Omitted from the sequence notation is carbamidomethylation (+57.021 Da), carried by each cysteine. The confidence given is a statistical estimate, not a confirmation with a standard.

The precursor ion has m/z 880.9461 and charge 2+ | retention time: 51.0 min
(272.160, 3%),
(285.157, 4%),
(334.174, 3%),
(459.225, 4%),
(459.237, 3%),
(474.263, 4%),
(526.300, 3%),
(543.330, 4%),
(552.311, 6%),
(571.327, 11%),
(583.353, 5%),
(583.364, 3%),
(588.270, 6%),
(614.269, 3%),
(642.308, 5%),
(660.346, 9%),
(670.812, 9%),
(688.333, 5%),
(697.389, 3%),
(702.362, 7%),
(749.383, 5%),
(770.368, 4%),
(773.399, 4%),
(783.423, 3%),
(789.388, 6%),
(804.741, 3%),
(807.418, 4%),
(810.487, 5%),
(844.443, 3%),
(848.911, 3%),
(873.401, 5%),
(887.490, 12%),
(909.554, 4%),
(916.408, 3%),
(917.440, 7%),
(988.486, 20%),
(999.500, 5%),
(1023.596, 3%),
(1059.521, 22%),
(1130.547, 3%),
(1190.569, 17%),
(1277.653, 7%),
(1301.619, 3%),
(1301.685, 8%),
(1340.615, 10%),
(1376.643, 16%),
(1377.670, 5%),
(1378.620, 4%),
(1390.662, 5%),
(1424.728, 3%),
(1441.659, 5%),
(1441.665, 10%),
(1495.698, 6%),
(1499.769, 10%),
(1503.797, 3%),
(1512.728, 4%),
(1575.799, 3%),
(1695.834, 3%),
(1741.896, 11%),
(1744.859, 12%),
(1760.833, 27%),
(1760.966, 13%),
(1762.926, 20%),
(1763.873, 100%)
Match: IGTLWMAAQQ[Deamidated]WQQAK [probable]
Monoisotopic mass: 1759.8716 Da; Mass error: +3.4 ppm; Share of listed intensity explained: 26%; Backbone bonds with an ion: 9 of 14; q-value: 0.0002; Measured neutral mass: 1759.878 Da
Peak labels:
(272.160, 3%) b3,
(285.157, 4%) ?,
(334.174, 3%) ?,
(459.225, 4%) y7++,
(459.237, 3%) ?,
(474.263, 4%) y4,
(526.300, 3%) ?,
(543.330, 4%) a5,
(552.311, 6%) ?,
(571.327, 11%) b5,
(583.353, 5%) ?,
(583.364, 3%) ?,
(588.270, 6%) ?,
(614.269, 3%) ?,
(642.308, 5%) ?,
(660.346, 9%) y5,
(670.812, 9%) ?,
(688.333, 5%) ?,
(697.389, 3%) ?,
(702.362, 7%) b6,
(749.383, 5%) ?,
(770.368, 4%) ?,
(773.399, 4%) b7,
(783.423, 3%) ?,
(789.388, 6%) y6,
(804.741, 3%) ?,
(807.418, 4%) ?,
(810.487, 5%) ?,
(844.443, 3%) b8,
(848.911, 3%) ?,
(873.401, 5%) ?,
(887.490, 12%) ?,
(909.554, 4%) ?,
(916.408, 3%) ?,
(917.440, 7%) y7,
(988.486, 20%) y8,
(999.500, 5%) ?,
(1023.596, 3%) ?,
(1059.521, 22%) y9,
(1130.547, 3%) ?,
(1190.569, 17%) y10,
(1277.653, 7%) ?,
(1301.619, 3%) ?,
(1301.685, 8%) ?,
(1340.615, 10%) ?,
(1376.643, 16%) y11,
(1377.670, 5%) ?,
(1378.620, 4%) ?,
(1390.662, 5%) ?,
(1424.728, 3%) ?,
(1441.659, 5%) ?,
(1441.665, 10%) ?,
(1495.698, 6%) ?,
(1499.769, 10%) ?,
(1503.797, 3%) ?,
(1512.728, 4%) ?,
(1575.799, 3%) ?,
(1695.834, 3%) ?,
(1741.896, 11%) ?,
(1744.859, 12%) ?,
(1760.833, 27%) ?,
(1760.966, 13%) ?,
(1762.926, 20%) ?,
(1763.873, 100%) ?

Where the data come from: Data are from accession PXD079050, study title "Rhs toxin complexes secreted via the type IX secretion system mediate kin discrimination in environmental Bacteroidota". Organism(s): Chryseobacterium nematophagum. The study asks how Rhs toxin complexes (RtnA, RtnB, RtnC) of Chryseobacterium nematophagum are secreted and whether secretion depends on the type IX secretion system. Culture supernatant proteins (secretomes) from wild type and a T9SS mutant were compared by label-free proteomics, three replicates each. The sample: material: culture supernatant (secreted proteins); time: overnight culture; extract: TCA precipitation. Digestion protease: trypsin. Note that the instrument was timsTOF HT.